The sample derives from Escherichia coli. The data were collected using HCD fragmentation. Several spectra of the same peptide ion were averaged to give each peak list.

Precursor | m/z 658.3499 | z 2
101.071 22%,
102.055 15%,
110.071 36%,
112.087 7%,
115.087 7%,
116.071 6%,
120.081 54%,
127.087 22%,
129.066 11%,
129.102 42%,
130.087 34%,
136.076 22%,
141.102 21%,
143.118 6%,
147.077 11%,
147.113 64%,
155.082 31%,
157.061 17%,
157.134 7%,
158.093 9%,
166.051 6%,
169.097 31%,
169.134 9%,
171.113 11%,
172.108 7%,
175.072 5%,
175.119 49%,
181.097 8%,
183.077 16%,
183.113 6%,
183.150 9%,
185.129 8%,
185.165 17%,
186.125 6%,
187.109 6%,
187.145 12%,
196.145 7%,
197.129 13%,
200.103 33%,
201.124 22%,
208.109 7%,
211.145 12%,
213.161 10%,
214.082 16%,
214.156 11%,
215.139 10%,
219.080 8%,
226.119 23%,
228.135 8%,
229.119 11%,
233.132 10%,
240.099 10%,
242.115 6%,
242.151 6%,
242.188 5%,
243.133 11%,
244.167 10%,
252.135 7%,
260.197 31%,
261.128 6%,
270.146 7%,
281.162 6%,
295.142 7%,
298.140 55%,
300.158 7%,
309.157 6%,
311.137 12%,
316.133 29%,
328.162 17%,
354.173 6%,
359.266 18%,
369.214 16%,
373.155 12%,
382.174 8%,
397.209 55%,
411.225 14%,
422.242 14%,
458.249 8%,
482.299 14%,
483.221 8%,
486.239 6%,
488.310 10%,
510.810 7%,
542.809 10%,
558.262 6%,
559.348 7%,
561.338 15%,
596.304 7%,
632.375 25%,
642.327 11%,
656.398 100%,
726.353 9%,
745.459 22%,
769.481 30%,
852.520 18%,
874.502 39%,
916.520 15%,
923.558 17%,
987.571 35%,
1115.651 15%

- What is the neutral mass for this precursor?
  Using (m/z − 1.00728) × 2, the mass is 1314.685 Da.

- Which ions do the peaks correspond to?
  imm. E (102.055), y1-18 (129.102), y1-17 (130.087), a2 (147.077), y1 (147.113), b2-18 (157.061), b2 (175.072), b3-18 (214.082), GPA internal (226.119), SGP internal (242.115), y2-18 (242.188), y2 (260.197), PAE internal (298.140), AEV internal (300.158), b4-18 (311.137), PAM(+15.99) internal (316.133), y3 (359.266), GPAM(+15.99) internal (373.155), b5-18 (382.174), PAEV internal (397.209), LPAE internal (411.225), b6-64 (483.221), y4 (488.310), y10-64^2 (510.810), y10^2 (542.809), y5 (559.348), b7-64 (596.304), y6 (656.398), y7 (769.481), y8-64 (852.520), y8 (916.520), y9-64 (923.558)

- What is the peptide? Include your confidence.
  1. SSGPAM(+15.99)LPAEVLK [confident]

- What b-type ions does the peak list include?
  b2.